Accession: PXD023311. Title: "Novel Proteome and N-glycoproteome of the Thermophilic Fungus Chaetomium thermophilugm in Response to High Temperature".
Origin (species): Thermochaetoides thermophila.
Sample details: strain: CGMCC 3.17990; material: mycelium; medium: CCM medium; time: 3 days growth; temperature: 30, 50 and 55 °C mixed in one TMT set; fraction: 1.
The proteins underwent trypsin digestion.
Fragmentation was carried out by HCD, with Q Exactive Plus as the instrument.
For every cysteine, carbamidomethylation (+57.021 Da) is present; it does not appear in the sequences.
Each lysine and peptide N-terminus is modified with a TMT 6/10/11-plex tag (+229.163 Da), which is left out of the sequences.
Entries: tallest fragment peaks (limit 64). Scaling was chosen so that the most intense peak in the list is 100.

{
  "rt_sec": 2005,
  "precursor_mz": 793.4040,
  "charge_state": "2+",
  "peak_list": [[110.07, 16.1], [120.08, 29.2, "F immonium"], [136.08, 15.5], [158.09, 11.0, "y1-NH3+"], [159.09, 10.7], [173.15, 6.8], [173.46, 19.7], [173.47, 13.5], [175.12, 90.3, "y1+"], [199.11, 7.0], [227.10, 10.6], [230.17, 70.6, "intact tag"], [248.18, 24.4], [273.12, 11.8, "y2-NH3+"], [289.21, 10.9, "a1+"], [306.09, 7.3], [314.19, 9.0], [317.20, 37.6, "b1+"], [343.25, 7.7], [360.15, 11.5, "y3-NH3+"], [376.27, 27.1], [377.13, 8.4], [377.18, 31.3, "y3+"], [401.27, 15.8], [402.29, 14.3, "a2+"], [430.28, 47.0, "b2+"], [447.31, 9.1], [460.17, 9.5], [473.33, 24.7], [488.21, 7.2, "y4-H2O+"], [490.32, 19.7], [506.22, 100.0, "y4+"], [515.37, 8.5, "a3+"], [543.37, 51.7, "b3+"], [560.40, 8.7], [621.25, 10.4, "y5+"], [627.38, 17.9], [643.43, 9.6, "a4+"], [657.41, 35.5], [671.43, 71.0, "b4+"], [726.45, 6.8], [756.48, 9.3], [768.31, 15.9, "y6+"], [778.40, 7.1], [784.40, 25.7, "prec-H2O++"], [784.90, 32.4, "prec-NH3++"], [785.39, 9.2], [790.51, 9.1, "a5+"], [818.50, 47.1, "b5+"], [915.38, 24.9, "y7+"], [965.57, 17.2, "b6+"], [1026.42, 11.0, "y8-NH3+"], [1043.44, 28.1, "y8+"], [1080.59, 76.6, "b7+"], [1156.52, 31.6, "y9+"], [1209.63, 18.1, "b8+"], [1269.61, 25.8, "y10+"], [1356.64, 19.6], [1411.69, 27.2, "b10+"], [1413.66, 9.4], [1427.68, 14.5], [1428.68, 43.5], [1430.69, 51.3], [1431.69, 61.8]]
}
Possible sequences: {"SLLQFFDESDR": "firm, 99%"}
Modifications: only the fixed ones; Theoretical neutral mass: 1584.7987 Da; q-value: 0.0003; Protein: Non-structural maintenance of chromosomes element 4 (CTHT_0013230, G0S1D7); Residues: 79-89; Species: Chaetomium thermophilum; Observed mass: 1584.793 Da; Order taken from the database: S9-D10